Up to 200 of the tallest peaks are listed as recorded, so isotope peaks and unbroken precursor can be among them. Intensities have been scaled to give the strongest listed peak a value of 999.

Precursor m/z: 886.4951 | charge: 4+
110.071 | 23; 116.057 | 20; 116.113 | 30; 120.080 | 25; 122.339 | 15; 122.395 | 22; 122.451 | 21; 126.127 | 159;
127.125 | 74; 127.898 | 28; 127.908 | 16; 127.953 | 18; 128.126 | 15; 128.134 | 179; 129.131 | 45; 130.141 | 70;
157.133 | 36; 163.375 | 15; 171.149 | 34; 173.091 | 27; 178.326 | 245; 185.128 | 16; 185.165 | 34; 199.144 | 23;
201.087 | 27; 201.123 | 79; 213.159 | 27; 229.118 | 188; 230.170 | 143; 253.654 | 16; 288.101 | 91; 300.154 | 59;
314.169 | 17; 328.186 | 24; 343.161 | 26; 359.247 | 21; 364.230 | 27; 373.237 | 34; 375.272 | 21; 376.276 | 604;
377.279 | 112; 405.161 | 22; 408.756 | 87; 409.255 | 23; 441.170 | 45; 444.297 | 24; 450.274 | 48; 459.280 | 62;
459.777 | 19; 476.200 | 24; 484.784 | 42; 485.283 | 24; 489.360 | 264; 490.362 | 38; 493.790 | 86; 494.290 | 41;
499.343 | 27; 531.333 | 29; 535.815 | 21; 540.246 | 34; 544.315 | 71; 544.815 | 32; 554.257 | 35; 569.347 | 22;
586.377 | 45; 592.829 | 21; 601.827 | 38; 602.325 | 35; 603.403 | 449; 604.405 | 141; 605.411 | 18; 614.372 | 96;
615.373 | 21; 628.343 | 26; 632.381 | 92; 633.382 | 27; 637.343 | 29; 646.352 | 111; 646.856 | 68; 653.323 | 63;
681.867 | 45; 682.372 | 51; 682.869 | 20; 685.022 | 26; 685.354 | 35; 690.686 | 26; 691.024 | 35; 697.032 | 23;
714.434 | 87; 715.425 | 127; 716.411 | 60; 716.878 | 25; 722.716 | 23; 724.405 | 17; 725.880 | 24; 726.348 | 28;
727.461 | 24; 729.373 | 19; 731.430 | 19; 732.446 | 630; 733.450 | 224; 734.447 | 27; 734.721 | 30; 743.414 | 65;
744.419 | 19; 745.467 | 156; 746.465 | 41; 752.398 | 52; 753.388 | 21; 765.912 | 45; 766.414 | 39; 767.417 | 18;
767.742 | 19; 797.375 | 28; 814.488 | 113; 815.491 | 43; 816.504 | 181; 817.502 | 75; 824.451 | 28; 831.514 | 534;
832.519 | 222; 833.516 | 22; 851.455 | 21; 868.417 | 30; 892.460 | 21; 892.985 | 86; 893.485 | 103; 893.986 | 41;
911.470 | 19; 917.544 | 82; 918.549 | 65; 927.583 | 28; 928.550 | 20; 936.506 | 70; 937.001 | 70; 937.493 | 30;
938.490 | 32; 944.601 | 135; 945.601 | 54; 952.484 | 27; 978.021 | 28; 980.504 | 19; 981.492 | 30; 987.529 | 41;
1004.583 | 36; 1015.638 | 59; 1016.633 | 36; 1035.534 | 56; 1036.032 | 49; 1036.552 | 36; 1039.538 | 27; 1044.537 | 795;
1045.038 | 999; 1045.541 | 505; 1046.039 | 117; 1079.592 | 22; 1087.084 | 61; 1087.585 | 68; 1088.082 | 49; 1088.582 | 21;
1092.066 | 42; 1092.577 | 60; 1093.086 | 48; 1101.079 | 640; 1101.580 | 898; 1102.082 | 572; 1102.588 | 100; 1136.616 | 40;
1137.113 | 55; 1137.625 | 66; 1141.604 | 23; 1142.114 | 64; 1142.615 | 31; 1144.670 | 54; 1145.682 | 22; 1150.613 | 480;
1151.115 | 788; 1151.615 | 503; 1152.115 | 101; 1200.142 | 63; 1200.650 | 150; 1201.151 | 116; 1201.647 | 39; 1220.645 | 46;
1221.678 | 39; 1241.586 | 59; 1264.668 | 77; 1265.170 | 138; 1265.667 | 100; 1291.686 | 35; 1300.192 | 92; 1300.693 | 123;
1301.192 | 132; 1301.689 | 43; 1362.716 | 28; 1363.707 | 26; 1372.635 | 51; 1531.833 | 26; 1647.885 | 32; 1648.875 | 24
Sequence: [TMT6plex]-TLSTIATSTDAASVVHSTDLVVEAIVENLK[TMT6plex]
Chance of being right: 99%
Other contenders: none in contention
Molecular formula: C149[13C]8H266N36[15N]2O53; Calculated mass: 3541.9497 Da; Error: +0.5 ppm; Intensity explained: 79%; Bonds covered: 20 of 29; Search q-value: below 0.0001; Source protein: Hydroxyacyl-coenzyme A dehydrogenase, mitochondrial (HADH, Q16836); Residues: 96-125; Precursor neutral mass: 3541.951 Da
Peak annotations: [(376.276, "y1"), (489.360, "y2"), (603.403, "y3"), (732.446, "y4"), (831.514, "y5"), (944.601, "y6"), (1015.638, "y7"), (1144.670, "y8"), (531.333, "b3"), (632.381, "b4"), (745.467, "b5"), (816.504, "b6"), (917.544, "b7"), (1004.583, "b8"), (1291.686, "b11"), (892.985, "b16^2"), (936.506, "b17^2"), (1044.537, "b19^2"), (1101.079, "b20^2"), (1150.613, "b21^2"), (1200.142, "b22^2"), (1264.668, "b23^2"), (1300.192, "b24^2"), (359.247, "y1-NH3"), (586.377, "y3-NH3"), (714.434, "y4-H2O"), (715.425, "y4-NH3"), (814.488, "y5-NH3"), (614.372, "b4-H2O"), (727.461, "b5-H2O"), (978.021, "b18-H2O^2"), (1035.534, "b19-H2O^2"), (1092.066, "b20-H2O^2"), (1141.604, "b21-H2O^2"), (157.133, "internal IA-CO"), (171.149, "internal VV-CO"), (173.091, "internal AT"), (185.128, "internal IA"), (185.165, "internal LV-CO"), (199.144, "internal VV"), (201.087, "internal EA"), (201.123, "internal LS"), (213.159, "internal LV"), (229.118, "internal DL"), (300.154, "internal VEA"), (314.169, "internal EAI"), (328.186, "internal DLV"), (343.161, "internal VEN"), (405.161, "internal TSTD"), (441.170, "internal HSTD"), (110.071, "imm H"), (230.170, "cleaved tag"), (126.127, "reporter ion"), (127.125, "reporter ion"), (128.126, "reporter ion"), (128.134, "reporter ion"), (129.131, "reporter ion"), (130.141, "reporter ion"), (377.279, "y1 isotope"), (490.362, "y2 isotope"), (604.405, "y3 isotope"), (605.411, "y3 2nd isotope"), (615.373, "b4-H2O isotope"), (633.382, "b4 isotope"), (733.450, "y4 isotope"), (734.447, "y4 2nd isotope"), (746.465, "b5 isotope"), (815.491, "y5-NH3 isotope"), (817.502, "b6 isotope"), (832.519, "y5 isotope"), (833.516, "y5 2nd isotope"), (893.485, "b16^2 isotope"), (893.986, "b16^2 2nd isotope"), (918.549, "b7 isotope"), (937.001, "b17^2 isotope"), (945.601, "y6 isotope"), (1016.633, "y7 isotope"), (1036.032, "b19-H2O^2 isotope"), (1045.038, "b19^2 isotope"), (1045.541, "b19^2 2nd isotope"), (1046.039, "b19^2 3rd isotope"), (1092.577, "b20-H2O^2 isotope"), (1093.086, "b20-H2O^2 2nd isotope"), (1101.580, "b20^2 isotope"), (1102.082, "b20^2 2nd isotope"), (1102.588, "b20^2 3rd isotope"), (1145.682, "y8 isotope"), (1151.115, "b21^2 isotope"), (1151.615, "b21^2 2nd isotope"), (1152.115, "b21^2 3rd isotope"), (1200.650, "b22^2 isotope"), (1201.151, "b22^2 2nd isotope"), (1201.647, "b22^2 3rd isotope"), (1265.170, "b23^2 isotope"), (1265.667, "b23^2 2nd isotope"), (1300.693, "b24^2 isotope"), (1301.192, "b24^2 2nd isotope"), (1301.689, "b24^2 3rd isotope")]

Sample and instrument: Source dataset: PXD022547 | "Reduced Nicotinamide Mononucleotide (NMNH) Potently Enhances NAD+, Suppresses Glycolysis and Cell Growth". The specimen is from Homo sapiens. Enzyme used for proteolysis: trypsin. Fragmentation was carried out by HCD, with Orbitrap Fusion Lumos as the instrument.